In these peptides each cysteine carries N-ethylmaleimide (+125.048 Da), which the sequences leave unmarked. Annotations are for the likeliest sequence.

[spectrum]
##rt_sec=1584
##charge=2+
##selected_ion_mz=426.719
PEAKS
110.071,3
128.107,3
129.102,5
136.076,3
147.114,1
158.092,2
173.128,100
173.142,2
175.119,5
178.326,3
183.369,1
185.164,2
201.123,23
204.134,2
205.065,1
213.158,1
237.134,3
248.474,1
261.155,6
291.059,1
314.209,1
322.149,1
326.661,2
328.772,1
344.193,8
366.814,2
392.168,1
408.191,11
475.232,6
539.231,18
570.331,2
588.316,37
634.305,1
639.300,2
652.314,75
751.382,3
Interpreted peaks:
147.114,y1 +K
204.134,y2 +G
261.155,y3 +G
408.191,y4 +M[+15.9949]
539.231,y5 +M
652.314,y6 +L
326.661,y6 2+
751.382,y7 +V
201.123,b2 +TV
314.209,b3 +L
129.102,y1-H2O
344.193,y4-CH4SO
475.232,y5-CH4SO
588.316,y6-CH4SO
173.128,a2
185.164,internal VL-CO
205.065,internal M[+15.9949]G
213.158,internal VL
392.168,internal LMM[+15.9949]
Matches:
* TVLMM[+15.9949]GGK | fairly confident, 95%
Mods: oxidation on M5
Calculated mass: 851.4245 Da
Matched intensity: 89%
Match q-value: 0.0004
Residues whose order the peaks leave open: none

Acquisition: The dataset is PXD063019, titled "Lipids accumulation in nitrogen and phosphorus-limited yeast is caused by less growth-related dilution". Species listed for the study: Yarrowia lipolytica and Rhodotorula toruloides. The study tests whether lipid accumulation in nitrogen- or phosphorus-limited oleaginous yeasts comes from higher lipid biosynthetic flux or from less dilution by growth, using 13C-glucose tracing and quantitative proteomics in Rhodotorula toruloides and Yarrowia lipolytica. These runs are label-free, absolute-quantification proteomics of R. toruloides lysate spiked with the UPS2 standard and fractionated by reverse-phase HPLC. enzyme=trypsin. MS2 fragmentation method: HCD.